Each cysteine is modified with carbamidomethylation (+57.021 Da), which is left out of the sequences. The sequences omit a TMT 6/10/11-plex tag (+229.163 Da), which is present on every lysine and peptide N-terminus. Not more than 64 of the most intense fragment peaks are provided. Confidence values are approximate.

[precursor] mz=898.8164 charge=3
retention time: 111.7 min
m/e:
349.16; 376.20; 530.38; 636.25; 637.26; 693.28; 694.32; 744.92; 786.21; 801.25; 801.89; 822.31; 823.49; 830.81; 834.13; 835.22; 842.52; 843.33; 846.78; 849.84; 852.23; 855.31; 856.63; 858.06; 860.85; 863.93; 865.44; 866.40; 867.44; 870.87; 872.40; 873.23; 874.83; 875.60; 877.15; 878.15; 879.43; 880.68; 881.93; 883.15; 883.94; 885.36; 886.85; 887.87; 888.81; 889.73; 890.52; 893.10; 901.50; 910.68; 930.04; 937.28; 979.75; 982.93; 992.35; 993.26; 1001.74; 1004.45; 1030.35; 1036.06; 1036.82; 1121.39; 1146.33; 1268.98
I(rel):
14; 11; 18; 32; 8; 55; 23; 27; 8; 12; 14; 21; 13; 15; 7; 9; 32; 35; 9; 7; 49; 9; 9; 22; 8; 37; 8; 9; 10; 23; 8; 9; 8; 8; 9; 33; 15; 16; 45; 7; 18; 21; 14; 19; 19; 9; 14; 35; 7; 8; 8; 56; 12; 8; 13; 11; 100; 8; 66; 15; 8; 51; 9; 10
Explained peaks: y1 (376.20); b8++ (530.38); y3 (636.25); y3 13C (637.26); y4 (693.28); y4 13C (694.32); b12++ (744.92); b13++ (801.89); y5 (822.31); y5 13C (823.49); b14++ (852.23); b15++ (901.50); b16++ (937.28); y7 (992.35); y7 13C (993.26); b17++ (1001.74); b18++ (1030.35)
Rank 1: LSVSGRDDNSVELTVAEGPYK
Confidence in the match: 99%
Modified residues: only the fixed ones
Mass error: -0.1 ppm
Intensity explained: 42%
Cleavages seen: 9 of 20
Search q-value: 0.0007
Protein match: Neutral alpha-glucosidase AB (Ganab, Q8BHN3)
Position in protein: 128-148
Organism: Mus musculus
Neutral mass: 2693.427 Da
Order not shown by the fragments: L1-D8, N9-E12, P19-Y20

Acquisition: The sample was taken from Mus musculus. The peptides result from digestion with trypsin. MS2 fragmentation method: CID. MS2 resolution: low (0.5 m/z tolerance).